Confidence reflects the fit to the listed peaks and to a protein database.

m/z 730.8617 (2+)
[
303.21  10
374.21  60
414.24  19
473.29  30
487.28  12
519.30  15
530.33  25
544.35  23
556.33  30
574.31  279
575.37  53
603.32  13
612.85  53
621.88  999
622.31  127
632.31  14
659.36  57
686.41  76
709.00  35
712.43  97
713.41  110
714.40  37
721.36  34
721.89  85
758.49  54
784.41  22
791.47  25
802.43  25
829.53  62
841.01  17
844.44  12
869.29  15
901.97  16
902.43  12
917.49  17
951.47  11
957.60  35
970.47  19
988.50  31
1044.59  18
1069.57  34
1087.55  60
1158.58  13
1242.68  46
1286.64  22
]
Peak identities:
303.21: y2
374.21: y3
473.29: y4
544.35: y5
659.36: y6
758.49: y7
829.53: y8
957.60: y9
1242.68: y12
621.88: y12^2+
632.31: b6
802.43: b8
917.49: b9
988.50: b10
1087.55: b11
1158.58: b12
1286.64: b13
612.85: y12-H2O^2+
686.41: b7-NH3
784.41: b8-H2O
970.47: b10-H2O
1069.57: b11-H2O
721.89: precursor-H2O^2+
Peptide call: SMPTSQAVDAVAQR (99%)
Elemental formula: C59H101N19O22S | Theoretical neutral mass: 1459.7089 Da | Error: -0.1 ppm | Backbone bonds with an ion: 10 of 13 | Observed mass: 1459.709 Da | Order not fixed by the main ion series: S1-M2, P3-S5

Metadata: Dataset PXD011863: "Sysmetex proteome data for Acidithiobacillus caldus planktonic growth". Sample origin: Acidithiobacillus caldus. Protein cleavage by trypsin. Measurements were performed with LTQ Orbitrap Elite as the instrument. Fragment tolerance: 0.5 m/z.